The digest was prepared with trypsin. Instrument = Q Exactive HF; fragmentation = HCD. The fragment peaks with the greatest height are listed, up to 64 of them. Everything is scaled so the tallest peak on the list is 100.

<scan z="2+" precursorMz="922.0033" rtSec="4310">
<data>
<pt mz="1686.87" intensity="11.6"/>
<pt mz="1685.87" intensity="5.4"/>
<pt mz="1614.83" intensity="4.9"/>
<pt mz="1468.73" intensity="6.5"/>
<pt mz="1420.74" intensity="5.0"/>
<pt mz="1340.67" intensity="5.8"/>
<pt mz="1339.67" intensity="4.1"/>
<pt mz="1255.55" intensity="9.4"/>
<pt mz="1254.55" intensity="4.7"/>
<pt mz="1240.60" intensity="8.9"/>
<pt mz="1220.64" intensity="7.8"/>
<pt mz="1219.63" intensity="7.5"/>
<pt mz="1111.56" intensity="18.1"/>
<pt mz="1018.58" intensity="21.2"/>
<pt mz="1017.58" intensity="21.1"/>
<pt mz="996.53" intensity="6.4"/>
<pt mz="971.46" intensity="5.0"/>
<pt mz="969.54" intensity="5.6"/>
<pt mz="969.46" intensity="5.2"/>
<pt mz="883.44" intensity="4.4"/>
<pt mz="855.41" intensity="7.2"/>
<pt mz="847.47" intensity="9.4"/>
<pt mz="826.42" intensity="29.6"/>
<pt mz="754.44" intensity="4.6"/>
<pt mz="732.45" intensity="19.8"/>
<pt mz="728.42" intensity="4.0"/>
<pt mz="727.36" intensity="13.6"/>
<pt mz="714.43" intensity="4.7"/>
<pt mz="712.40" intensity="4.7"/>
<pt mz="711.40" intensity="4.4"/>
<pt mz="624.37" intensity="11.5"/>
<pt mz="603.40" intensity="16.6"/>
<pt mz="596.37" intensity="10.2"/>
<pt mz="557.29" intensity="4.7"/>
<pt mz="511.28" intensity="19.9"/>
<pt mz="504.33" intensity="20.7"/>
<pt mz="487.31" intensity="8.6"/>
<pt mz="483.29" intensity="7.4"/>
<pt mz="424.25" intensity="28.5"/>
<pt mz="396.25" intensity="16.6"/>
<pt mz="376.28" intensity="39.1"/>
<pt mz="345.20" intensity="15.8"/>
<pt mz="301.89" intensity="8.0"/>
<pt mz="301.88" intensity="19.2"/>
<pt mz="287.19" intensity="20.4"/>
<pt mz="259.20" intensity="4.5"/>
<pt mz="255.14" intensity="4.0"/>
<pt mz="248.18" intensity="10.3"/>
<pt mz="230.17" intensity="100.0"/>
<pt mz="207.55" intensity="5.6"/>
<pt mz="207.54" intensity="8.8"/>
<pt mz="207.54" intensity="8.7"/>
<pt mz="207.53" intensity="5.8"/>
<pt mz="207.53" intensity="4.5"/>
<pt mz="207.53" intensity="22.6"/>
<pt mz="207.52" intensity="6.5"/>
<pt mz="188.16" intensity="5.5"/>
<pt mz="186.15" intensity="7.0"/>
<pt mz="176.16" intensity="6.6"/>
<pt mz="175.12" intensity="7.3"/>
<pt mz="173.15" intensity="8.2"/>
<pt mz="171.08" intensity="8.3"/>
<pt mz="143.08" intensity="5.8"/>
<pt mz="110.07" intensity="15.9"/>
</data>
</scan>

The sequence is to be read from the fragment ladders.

The precursor at m/z 922.0033 with charge 2+ has a neutral mass of 1841.992 Da.

Here is the y series, read from the C-terminus and starting from water plus a proton (19.018):
y1 376.28: +357.26 = K(+229.16)
y2 504.33: +128.05 = Q
y3 603.40: +99.07 = V
y4 732.45: +129.05 = E
y5 847.47: +115.02 = D
y7 1017.58: +170.11 = a gap that fits A + V, or G + L/I (order open)
y9 1219.63: +202.05 = a gap that fits D + S (order open)
From the last y ion to the intact peptide (MH+): 623.37 = a stretch of undetermined residues

b ions in order from the N-terminus, measured from a proton (1.007):
b1 287.19: +286.18 = G with the terminal +229.16
b2 424.25: +137.06 = H
b3 511.28: +87.03 = S
b4 624.37: +113.09 = L/I
b5 711.40: +87.03 = S
b6 826.42: +115.02 = D
b7 883.44: +57.02 = G
b8 996.53: +113.09 = L/I
b9 1111.56: +115.03 = D
b10 1240.60: +129.04 = E
b11 1339.67: +99.07 = V
Last b ion to MH+ minus water: 485.32 = a gap that fits K(+229.16) + Q (order open)

Calculated mass 1841.989 Da; matched peptide (tmt)-GHSLSDGLDEVQK(tmt). These steps cannot tell L from I.

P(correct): 99%
Fragment assignments: imm H at 110.07, intact tag at 230.17, a1 at 259.20, b1 at 287.19, y1 at 376.28, a2 at 396.25, b2 at 424.25, a3 at 483.29, y2-NH3 at 487.31, y2 at 504.33, b3 at 511.28, a4 at 596.37, y3 at 603.40, b4 at 624.37, b5 at 711.40, y4-H2O at 714.43, y4 at 732.45, b6 at 826.42, y5 at 847.47, b7 at 883.44, b8 at 996.53, y7 at 1017.58, y7 isotope at 1018.58, b9 at 1111.56, y9 at 1219.63, y9 isotope at 1220.64, b10 at 1240.60, b11 at 1339.67, b11 isotope at 1340.67